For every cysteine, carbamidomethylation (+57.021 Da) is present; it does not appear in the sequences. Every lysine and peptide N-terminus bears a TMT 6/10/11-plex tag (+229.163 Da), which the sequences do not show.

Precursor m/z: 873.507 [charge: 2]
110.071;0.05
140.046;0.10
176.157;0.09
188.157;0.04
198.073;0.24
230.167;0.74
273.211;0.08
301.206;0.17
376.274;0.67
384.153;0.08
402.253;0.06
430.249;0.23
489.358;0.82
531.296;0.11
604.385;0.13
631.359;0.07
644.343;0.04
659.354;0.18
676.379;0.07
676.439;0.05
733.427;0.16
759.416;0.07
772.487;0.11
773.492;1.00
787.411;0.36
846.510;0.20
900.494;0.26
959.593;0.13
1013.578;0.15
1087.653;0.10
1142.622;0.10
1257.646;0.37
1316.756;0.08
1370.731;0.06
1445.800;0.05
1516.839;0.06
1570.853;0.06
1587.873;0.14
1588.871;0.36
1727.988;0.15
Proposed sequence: AETQQIIEDLK - 0.99
Modified residues: only the fixed ones
Chemical formula: C71[13C]8H134N16[15N]2O25
Explained intensity: 67%
Bond coverage: 10 of 10
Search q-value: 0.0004
Protein: EF-hand domain-containing protein (NEMVEDRAFT_v1g160849, A7RN85)
Taxon: Nematostella vectensis
Precursor neutral mass: 1744.999 Da
Assigned peaks:
110.071;0.05 ?
140.046;0.10 ?
176.157;0.09 ?
188.157;0.04 ?
198.073;0.24 ?
230.167;0.74 whole tag
273.211;0.08 a1
301.206;0.17 b1
376.274;0.67 y1
384.153;0.08 ?
402.253;0.06 a2
430.249;0.23 b2
489.358;0.82 y2
531.296;0.11 b3
604.385;0.13 y3
631.359;0.07 a4
644.343;0.04 ?
659.354;0.18 b4
676.379;0.07 ?
676.439;0.05 ?
733.427;0.16 y4
759.416;0.07 a5
772.487;0.11 ?
773.492;1.00 ?
787.411;0.36 b5
846.510;0.20 y5
900.494;0.26 b6
959.593;0.13 y6
1013.578;0.15 b7
1087.653;0.10 y7
1142.622;0.10 b8
1257.646;0.37 b9
1316.756;0.08 y9
1370.731;0.06 b10
1445.800;0.05 y10
1516.839;0.06 ?
1570.853;0.06 ?
1587.873;0.14 ?
1588.871;0.36 ?
1727.988;0.15 ?

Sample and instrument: The sample was obtained from Nematostella vectensis. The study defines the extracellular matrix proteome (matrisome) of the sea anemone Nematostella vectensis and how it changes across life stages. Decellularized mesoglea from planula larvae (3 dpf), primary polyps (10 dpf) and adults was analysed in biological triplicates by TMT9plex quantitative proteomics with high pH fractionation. Experimental condition: material: decellularized mesoglea (extracellular matrix). The protease used was trypsin. Instrument used: Q Exactive.